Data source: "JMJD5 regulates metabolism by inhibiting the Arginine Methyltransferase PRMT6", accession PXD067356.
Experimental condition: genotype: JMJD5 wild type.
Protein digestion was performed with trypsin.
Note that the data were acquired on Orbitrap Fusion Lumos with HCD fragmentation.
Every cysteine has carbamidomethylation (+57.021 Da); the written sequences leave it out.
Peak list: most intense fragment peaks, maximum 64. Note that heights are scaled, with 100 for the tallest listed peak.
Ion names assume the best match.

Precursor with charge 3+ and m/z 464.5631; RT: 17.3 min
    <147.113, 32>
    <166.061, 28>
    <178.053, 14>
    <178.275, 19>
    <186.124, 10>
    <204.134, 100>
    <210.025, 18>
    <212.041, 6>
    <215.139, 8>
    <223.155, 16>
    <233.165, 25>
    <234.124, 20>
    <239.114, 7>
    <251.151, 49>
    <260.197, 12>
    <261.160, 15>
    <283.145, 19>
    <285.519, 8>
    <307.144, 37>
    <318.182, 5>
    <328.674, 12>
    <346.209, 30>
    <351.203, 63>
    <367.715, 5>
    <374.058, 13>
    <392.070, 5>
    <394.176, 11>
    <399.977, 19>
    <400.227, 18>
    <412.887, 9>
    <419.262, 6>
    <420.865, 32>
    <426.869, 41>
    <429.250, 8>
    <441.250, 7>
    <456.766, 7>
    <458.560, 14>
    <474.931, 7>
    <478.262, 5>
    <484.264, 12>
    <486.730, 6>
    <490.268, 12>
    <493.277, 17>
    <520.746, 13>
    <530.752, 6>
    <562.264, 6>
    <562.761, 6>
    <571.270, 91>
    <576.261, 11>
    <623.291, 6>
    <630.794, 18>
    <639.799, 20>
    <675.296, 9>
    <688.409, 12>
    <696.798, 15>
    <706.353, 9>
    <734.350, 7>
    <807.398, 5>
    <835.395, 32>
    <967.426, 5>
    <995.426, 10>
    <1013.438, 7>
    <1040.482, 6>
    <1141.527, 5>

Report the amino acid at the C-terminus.
Lysine (K).

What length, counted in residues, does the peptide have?
11 residues.

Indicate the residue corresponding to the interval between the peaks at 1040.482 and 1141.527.
Taking the difference yields 101.045, in agreement with threonine (T), residue mass 101.048.

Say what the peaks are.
{"y1": 147.113, "y2": 307.144, "y8": 1040.482, "y8++": 520.746, "y9": 1141.527, "y9++": 571.270, "y10++": 639.799, "y10+++": 426.869, "b2": 251.151, "b10++": 623.291, "y9-H2O++": 562.264, "y9-NH3++": 562.761, "y10-H2O++": 630.794, "a2": 223.155, "prec-H2O+++": 458.560}

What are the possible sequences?
IHTGERVYECK
Assignment confidence: firm, 99%